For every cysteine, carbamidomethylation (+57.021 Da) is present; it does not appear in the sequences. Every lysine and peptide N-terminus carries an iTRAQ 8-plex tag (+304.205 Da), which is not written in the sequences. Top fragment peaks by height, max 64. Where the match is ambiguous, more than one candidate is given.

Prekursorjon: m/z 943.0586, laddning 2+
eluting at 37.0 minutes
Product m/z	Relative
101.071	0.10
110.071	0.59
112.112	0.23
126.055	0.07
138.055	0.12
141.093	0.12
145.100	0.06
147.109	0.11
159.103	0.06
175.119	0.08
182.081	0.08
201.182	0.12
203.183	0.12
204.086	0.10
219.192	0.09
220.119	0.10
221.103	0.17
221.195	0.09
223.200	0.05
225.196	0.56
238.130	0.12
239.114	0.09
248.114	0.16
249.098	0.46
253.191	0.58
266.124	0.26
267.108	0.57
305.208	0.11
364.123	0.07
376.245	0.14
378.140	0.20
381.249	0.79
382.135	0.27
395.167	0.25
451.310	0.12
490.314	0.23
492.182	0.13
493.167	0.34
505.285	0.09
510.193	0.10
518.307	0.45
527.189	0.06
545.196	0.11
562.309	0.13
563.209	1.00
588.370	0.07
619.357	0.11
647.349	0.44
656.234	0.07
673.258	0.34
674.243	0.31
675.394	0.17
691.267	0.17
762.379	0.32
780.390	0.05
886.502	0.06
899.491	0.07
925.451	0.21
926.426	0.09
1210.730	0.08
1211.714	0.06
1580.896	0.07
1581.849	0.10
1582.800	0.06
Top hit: AEGLPNLALNHK (confidence 0.70)
Precursor neutral mass: 1884.103 Da
Labelled peaks:
- 110.071: imm. H
- 305.208: intact tag
- 376.245: b1
- 451.310: y1
- 505.285: b2
- 562.309: b3
- 588.370: y2
- 675.394: b4
- 886.502: b6
- 1210.730: y8

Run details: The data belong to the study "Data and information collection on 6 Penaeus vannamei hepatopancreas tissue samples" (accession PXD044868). In terms of species, the sample is from Penaeus vannamei. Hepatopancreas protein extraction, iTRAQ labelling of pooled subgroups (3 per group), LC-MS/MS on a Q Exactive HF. Experimental condition: material: hepatopancreas; treatment: white spot syndrome virus infection; time: 12 h post infection. The proteins had been digested by trypsin. The instrument in this experiment was Q Exactive HF.